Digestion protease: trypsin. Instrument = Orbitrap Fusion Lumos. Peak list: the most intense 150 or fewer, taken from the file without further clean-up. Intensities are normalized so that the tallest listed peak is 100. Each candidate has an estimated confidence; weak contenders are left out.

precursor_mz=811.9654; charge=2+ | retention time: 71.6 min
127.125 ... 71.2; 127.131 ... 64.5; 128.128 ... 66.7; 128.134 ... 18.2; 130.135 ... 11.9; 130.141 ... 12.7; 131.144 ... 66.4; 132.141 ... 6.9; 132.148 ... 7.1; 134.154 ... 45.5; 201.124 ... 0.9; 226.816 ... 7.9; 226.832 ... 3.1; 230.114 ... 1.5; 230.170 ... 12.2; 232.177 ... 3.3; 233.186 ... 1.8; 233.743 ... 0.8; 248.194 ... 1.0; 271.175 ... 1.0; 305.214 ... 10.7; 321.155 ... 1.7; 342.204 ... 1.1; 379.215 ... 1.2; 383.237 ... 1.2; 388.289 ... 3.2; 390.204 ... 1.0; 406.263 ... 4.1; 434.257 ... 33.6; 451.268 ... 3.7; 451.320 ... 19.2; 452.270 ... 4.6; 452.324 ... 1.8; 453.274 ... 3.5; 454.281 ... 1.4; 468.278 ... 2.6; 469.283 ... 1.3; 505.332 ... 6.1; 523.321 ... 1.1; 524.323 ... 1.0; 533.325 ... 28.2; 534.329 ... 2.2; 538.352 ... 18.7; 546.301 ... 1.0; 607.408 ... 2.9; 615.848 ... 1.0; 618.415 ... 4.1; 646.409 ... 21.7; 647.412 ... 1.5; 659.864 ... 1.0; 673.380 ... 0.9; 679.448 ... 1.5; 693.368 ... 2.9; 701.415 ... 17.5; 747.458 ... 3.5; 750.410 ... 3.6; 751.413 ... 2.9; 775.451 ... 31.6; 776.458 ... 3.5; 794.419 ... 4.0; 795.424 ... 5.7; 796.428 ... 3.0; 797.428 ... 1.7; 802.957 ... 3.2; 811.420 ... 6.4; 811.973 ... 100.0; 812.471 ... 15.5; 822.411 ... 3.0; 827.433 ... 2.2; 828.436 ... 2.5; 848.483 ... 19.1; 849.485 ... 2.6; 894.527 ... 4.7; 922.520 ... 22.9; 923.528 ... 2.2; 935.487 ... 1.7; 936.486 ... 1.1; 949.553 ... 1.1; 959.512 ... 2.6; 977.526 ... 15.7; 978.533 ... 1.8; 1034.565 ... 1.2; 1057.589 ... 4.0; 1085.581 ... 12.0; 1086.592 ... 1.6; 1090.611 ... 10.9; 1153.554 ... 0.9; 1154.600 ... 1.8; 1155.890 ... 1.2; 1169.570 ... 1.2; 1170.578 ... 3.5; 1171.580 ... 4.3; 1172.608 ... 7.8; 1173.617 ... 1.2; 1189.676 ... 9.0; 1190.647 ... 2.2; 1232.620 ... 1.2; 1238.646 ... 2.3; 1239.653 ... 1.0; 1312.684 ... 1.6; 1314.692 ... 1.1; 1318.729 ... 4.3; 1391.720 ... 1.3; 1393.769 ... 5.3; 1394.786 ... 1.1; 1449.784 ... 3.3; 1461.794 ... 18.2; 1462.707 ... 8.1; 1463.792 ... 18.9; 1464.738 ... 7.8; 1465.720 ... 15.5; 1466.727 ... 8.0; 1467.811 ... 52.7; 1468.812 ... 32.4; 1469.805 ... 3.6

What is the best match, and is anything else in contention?
1. (+304.21)-EVIEFYSK(+304.21) (confident)

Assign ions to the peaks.
- 127.125: reporter ion
- 127.131: reporter ion
- 128.128: reporter ion
- 128.134: reporter ion
- 130.135: reporter ion
- 130.141: reporter ion
- 131.144: reporter ion
- 132.141: reporter ion
- 132.148: reporter ion
- 134.154: reporter ion
- 305.214: intact tag
- 342.204: int. VIE
- 390.204: int. IEF
- 406.263: a1
- 434.257: b1
- 451.320: y1
- 452.324: y1 isotope
- 505.332: a2
- 533.325: b2
- 534.329: b2 isotope
- 538.352: y2
- 618.415: a3
- 646.409: b3
- 647.412: b3 isotope
- 701.415: y3
- 747.458: a4
- 775.451: b4
- 776.458: b4 isotope
- 802.957: precursor-H2O++
- 811.973: precursor++
- 812.471: precursor++ isotope
- 848.483: y4
- 849.485: y4 isotope
- 894.527: a5
- 922.520: b5
- 923.528: b5 isotope
- 959.512: y5-H2O
- 977.526: y5
- 978.533: y5 isotope
- 1057.589: a6
- 1085.581: b6
- 1086.592: b6 isotope
- 1090.611: y6
- 1154.600: b7-H2O
- 1172.608: b7
- 1173.617: b7 isotope
- 1189.676: y7

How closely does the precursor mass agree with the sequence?
The calculated m/z comes out at 811.9679, for an error of -3.1 ppm.

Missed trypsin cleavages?
Count: 0.

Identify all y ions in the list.
y1, y2, y3, y4, y5, y6 and y7.

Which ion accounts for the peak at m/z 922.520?
You are looking at b5 at m/z 922.520, which corresponds to the first 5 residues (EVIEF), charge 1+.